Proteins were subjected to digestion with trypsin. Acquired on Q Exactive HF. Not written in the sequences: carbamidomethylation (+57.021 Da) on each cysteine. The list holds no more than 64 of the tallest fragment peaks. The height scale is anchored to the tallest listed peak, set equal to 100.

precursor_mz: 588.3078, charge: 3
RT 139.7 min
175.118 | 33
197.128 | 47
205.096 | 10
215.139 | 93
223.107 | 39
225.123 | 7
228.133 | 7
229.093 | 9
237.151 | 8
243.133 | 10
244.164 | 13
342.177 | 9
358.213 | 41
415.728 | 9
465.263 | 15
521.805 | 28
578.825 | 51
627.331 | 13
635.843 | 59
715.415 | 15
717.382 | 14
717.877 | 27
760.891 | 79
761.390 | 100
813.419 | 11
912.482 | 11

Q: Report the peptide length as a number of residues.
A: Length: 15 residues.

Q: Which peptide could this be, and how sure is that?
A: ELSYNNLVDLEAARR
Confidence in the match: confident

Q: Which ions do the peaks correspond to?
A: 175.118 (y1), 237.151 (y4²⁺), 715.415 (y6), 358.213 (y6²⁺), 415.728 (y7²⁺), 465.263 (y8²⁺), 521.805 (y9²⁺), 578.825 (y10²⁺), 635.843 (y11²⁺), 717.382 (y12²⁺), 760.891 (y13²⁺), 243.133 (b2), 813.419 (y7-NH3), 912.482 (y8-NH3), 627.331 (y11-NH3²⁺), 225.123 (b2-H2O), 215.139 (a2), 228.133 (int. NL), 229.093 (int. NN), 342.177 (int. NNL), 761.390 (y13²⁺+i)

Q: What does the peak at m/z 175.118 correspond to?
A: Peak at m/z 175.118, assigned y1: the last residue (R), charge 1+.